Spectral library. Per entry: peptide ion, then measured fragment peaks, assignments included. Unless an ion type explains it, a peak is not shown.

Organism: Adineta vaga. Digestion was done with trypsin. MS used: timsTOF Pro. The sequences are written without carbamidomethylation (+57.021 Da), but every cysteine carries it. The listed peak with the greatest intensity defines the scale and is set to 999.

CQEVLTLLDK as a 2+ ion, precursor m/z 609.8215
```text
262.140 / 145 (y2+)
272.070 / 101 (b2-NH3+)
289.097 / 269 (b2+)
375.223 / 296 (y3+)
400.129 / 57 (b3-H2O+)
401.113 / 162 (b3-NH3+)
418.140 / 429 (b3+)
443.251 / 92 (int(EVLT))
488.307 / 274 (y4+)
499.199 / 53 (b4-H2O+)
500.183 / 138 (b4-NH3+)
517.207 / 256 (b4+)
520.803 / 90 (y9-H2O++)
529.810 / 49 (y9++)
589.355 / 531 (y5+)
600.819 / 320 (prec-H2O++)
601.315 / 431 (prec-NH3++)
630.290 / 80 (b5+)
702.438 / 874 (y6+)
713.327 / 138 (b6-H2O+)
731.339 / 85 (b6+)
801.508 / 560 (y7+)
826.412 / 99 (b7-H2O+)
912.540 / 109 (y8-H2O+)
930.551 / 999 (y8+)
1041.581 / 191 (y9-NH3+)
1058.609 / 112 (y9+)
```
Match confidence: confident